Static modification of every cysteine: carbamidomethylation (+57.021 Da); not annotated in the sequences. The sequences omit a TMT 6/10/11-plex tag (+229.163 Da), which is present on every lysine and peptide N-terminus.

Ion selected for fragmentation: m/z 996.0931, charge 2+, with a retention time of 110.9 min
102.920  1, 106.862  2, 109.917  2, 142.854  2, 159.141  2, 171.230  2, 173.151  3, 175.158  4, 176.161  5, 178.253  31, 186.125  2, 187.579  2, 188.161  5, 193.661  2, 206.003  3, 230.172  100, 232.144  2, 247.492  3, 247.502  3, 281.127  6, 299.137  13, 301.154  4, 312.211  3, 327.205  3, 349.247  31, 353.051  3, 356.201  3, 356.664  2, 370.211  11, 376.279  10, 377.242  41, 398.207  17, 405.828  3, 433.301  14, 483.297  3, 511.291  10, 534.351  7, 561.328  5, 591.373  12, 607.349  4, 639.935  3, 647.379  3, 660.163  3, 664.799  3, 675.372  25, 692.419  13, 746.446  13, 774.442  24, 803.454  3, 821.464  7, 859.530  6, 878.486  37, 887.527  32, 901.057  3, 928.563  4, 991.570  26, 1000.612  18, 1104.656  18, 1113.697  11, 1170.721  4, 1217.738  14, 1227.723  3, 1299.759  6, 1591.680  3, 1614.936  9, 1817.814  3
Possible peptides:
1. FPSNVLLLGETGTGK: 99%
Error: +10.6 ppm
Explained intensity: 80%
Bonds covered: 13 of 14
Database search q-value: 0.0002
Protein match: Sigma54 specific transcriptional regulator, Fis family (Dhaf_1014, B8FYI7)
Organism: Desulfitobacterium hafniense
Order not fixed by the main ion series: P2-S3
Peak identities:
* 376.279 = y1
* 433.301 = y2
* 534.351 = y3
* 591.373 = y4
* 692.419 = y5
* 821.464 = y6
* 878.486 = y7
* 991.570 = y8
* 1104.656 = y9
* 1217.738 = y10
* 1614.936 = y14
* 377.242 = b1
* 561.328 = b3
* 675.372 = b4
* 774.442 = b5
* 887.527 = b6
* 1000.612 = b7
* 1113.697 = b8
* 1170.721 = b9
* 1299.759 = b10
* 803.454 = y6-H2O
* 349.247 = a1
* 647.379 = a4
* 746.446 = a5
* 859.530 = a6
* 281.127 = internal-PSN-H2O
* 299.137 = internal-PSN
* 301.154 = internal-SNV
* 327.205 = internal-NVL
* 398.207 = internal-PSNV
* 511.291 = internal-PSNVL
* 230.172 = whole tag

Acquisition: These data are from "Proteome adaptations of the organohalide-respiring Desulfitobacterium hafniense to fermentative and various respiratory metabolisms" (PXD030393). The sample derives from Desulfitobacterium hafniense DCB-2. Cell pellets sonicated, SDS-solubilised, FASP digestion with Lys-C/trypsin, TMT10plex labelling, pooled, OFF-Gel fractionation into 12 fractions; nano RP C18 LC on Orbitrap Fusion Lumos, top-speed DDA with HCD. Conditions of this sample: strain: DCB-2; material: cells; extract: OFF-Gel peptide fraction; fraction: 07. For digestion, trypsin was used. MS instrument: Orbitrap Fusion Lumos | fragmentation: HCD.